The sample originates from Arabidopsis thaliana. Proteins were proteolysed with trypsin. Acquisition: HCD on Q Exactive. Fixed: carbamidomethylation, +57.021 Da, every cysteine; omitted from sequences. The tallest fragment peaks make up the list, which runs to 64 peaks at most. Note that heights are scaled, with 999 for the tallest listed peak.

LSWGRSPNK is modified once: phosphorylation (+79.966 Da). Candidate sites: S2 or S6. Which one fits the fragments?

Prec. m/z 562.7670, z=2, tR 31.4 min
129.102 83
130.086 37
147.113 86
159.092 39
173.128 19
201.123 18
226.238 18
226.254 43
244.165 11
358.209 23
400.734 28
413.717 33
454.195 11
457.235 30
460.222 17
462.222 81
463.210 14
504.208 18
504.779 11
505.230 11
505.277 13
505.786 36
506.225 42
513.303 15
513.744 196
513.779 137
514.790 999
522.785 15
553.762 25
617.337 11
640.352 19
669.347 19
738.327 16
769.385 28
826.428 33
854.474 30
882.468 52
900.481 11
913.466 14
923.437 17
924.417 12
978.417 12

Localized to S6: LSWGRS[+79.9663]PNK. Localization to S6 is in line with b2 at 201.123, y6 at 738.327 and y7 at 924.417; localization to S2 is not.

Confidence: 0.99
Peak identities: 513.779 precursor-H3PO4²⁺, 147.113 y1, 129.102 y1-H2O, 506.225 y8²⁺, 159.092 immonium W, 130.086 y1-NH3, 413.717 y7-H3PO4²⁺, 826.428 y7-H3PO4, 457.235 y8-H3PO4²⁺, 553.762 precursor-H2O²⁺, 358.209 y3, 669.347 b6-H3PO4, 173.128 a2, 640.352 y6-H3PO4, 201.123 b2, 738.327 y6, 913.466 y8-H3PO4, 978.417 b8, 924.417 y7, 454.195 y7-NH3²⁺